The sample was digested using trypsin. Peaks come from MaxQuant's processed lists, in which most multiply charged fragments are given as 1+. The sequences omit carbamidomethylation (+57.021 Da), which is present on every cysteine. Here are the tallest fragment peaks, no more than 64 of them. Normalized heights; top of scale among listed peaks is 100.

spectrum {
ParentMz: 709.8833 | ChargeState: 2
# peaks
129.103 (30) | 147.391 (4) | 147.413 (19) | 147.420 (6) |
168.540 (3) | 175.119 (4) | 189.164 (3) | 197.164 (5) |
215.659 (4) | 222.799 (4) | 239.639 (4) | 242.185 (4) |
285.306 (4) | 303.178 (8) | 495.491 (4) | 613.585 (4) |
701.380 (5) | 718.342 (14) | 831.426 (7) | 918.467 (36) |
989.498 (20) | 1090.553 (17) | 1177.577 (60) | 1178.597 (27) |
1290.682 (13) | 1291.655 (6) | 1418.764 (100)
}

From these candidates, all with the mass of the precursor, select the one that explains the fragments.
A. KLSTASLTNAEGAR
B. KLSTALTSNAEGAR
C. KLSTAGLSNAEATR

Best fit: A
b and y ions that find a matching peak: 10 for A, 8 for B and 7 for C.

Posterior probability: 99%
Peak labels: {"parent": 1418.764, "y(12)": 1177.577, "y(9)": 918.467, "y(10)": 989.498, "y(11)": 1090.553, "y(7)": 718.342, "y(13)": 1290.682, "y(3)": 303.178, "y(8)": 831.426, "parent-NH3^2": 701.380, "b(2)": 242.185, "y(1)": 175.119}